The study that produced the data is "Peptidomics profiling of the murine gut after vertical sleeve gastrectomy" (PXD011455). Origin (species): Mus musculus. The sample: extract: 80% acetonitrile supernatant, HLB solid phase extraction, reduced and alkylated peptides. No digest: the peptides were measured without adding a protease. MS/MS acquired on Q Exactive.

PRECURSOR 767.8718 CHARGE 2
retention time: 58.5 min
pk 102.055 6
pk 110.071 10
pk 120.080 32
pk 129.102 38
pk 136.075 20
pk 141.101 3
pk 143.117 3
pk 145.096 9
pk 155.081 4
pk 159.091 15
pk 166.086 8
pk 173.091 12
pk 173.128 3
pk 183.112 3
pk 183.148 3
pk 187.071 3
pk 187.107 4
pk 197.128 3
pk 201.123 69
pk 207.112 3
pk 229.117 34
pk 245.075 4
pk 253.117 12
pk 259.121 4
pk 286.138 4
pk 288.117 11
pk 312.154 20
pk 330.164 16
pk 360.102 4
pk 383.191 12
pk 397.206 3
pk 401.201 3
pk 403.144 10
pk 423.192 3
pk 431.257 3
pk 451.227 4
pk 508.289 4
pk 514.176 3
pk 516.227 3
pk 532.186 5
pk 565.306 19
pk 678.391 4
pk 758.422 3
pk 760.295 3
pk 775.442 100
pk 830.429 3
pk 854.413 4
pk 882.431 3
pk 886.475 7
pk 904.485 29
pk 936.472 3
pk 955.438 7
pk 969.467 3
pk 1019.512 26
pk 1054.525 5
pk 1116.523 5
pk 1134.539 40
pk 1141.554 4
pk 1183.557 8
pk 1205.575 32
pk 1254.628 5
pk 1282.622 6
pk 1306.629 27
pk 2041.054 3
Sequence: DITADDEPLGRVSF
Match probability: 99%
Alternatives: none close
Elemental formula: C66H103N17O25 | Calculated monoisotopic mass: 1533.7311 Da | Error: -1.3 ppm | Bonds covered: 12 of 13 | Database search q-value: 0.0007 | Protein: Peptidyl-prolyl cis-trans isomerase A (Ppia, P17742) | Location: 9-22 | Organism: Mus musculus
Peak annotations:
* 102.055 = immonium E
* 120.080 = immonium F
* 145.096 = TA-CO internal
* 155.081 = TA-H2O internal
* 166.086 = y1
* 173.091 = TA internal
* 187.071 = AD internal
* 187.107 = VS internal
* 201.123 = a2
* 229.117 = b2
* 245.075 = DE internal
* 253.117 = y2
* 288.117 = TAD internal
* 312.154 = b3-H2O
* 330.164 = b3
* 360.102 = DDE internal
* 383.191 = b4-H2O
* 397.206 = EPLG internal
* 401.201 = b4
* 403.144 = TADD internal
* 508.289 = y4
* 516.227 = b5
* 565.306 = y5
* 678.391 = y6
* 758.422 = y7-NH3
* 760.295 = b7
* 775.442 = y7
* 886.475 = y8-H2O
* 904.485 = y8
* 1019.512 = y9
* 1116.523 = y10-H2O
* 1134.539 = y10
* 1183.557 = b11
* 1205.575 = y11
* 1254.628 = a12
* 1282.622 = b12
* 1306.629 = y12